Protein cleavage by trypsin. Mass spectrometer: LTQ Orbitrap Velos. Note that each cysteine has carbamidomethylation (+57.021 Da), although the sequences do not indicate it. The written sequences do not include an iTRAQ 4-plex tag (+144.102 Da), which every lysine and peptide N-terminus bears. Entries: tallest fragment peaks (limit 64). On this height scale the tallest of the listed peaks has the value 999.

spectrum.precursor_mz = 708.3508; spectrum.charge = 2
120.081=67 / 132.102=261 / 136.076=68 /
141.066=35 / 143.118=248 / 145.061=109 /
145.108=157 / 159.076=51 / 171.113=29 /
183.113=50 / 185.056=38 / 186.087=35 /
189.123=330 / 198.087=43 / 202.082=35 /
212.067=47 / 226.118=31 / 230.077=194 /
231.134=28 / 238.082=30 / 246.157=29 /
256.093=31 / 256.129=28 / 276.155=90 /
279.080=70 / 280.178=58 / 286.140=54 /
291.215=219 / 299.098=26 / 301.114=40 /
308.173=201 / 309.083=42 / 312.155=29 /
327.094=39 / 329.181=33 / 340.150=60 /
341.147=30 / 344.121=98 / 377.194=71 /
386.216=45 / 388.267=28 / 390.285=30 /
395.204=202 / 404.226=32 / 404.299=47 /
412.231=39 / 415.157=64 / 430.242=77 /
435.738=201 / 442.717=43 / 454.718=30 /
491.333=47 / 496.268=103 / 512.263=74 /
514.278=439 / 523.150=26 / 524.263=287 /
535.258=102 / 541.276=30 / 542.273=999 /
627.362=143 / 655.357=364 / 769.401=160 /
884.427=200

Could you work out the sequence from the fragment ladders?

With m/z 708.3508 and charge 2+, the precursor has a neutral mass of 1414.687 Da.

Beginning at water plus a proton (19.018), read the y ions from the C-terminus:
y1 132.102: +113.084 = L/I
y2 189.123: +57.021 = G
y3 276.155: +87.032 = S
Going from the last y ion to the whole peptide (MH+): 1139.54 = an unread stretch

For the b series, read from the N-terminus and start from a proton (1.007):
b1 308.173: +307.166 = Y with the terminal +144.10
b2 395.204: +87.031 = S
b3 542.273: +147.069 = F
b4 655.357: +113.084 = L/I
b5 769.401: +114.044 = N
b6 884.427: +115.026 = D

Given the precursor mass, the b ion at 884.427 and the y ion at 276.155 break bonds that are 256.12 apart: possibly Q + Q

Reading, N- to C-terminus: YSFLND{256.12}SGL (unresolved stretches are given as masses). Leu and Ile weigh the same, so both are written L.

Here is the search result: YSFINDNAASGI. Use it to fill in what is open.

The gap of 256.12 is NAA, calculated 256.117.
Calculated mass 1414.685 Da; observed 1414.687 Da.

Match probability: 99%
Assigned peaks:
- imm F, 120.081
- y1, 132.102
- imm Y, 136.076
- int AS-H2O, 141.066
- int SG, 145.061
- intact tag, 145.108
- int AS, 159.076
- y2-H2O, 171.113
- int NA, 186.087
- y2, 189.123
- int ND-CO, 202.082
- int ND, 230.077
- y3, 276.155
- a1, 280.178
- int DNA, 301.114
- b1, 308.173
- y4-H2O, 329.181
- int NDN, 344.121
- b2-H2O, 377.194
- b2, 395.204
- int NDNA, 415.157
- a3, 514.278
- b3-H2O, 524.263
- b3, 542.273
- a4, 627.362
- b4, 655.357
- b5, 769.401
- b6, 884.427